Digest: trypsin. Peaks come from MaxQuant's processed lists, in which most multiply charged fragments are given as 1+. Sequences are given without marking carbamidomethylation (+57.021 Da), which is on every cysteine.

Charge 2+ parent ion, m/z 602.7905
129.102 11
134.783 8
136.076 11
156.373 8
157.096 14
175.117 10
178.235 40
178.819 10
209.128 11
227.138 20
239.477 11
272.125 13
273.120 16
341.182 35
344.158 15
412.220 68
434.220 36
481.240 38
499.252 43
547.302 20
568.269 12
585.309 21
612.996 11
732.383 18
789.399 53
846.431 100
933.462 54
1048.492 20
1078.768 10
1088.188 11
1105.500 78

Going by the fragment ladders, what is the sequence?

A precursor at m/z 602.7905 with charge 2+ means a neutral mass of 1203.566 Da.

For the y series, read from the C-terminus and start from water plus a proton (19.018):
y1 175.117: +156.099 = R
y3 434.220: +259.103 = possibly C(+57.02) + V, or M + Q
y4 547.302: +113.082 = L/I
y6 732.383: +185.081 = possibly A + N, or G + Q
y7 789.399: +57.016 = G
y8 846.431: +57.032 = G
y9 933.462: +87.031 = S
y10 1048.492: +115.030 = D
y11 1105.500: +57.008 = G
Final y -> MH+: 99.07 = V

b ladder, starting at 1.007 for a proton, read from the N-terminus:
b 157.096: +156.089 = possibly R, or G + V
b 272.125: +115.029 = D

Combined: VGDSGG[185.081]L[259.103]R. These steps give only the mass of each gap. Leu and Ile weigh the same, so both are written L.

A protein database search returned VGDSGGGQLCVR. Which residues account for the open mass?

185.081 = GQ (calculated 185.080)
259.103 = C[Carbamidomethyl]V (calculated 259.099)
Peptide mass: 1203.567 Da (calculated).

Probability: 99%
Annotated peaks: 129.102 = a2, 157.096 = b2, 175.117 = y1, 272.125 = b3, 434.220 = y3, 547.302 = y4, 732.383 = y6, 789.399 = y7, 846.431 = y8, 933.462 = y9, 1048.492 = y10, 1105.500 = y11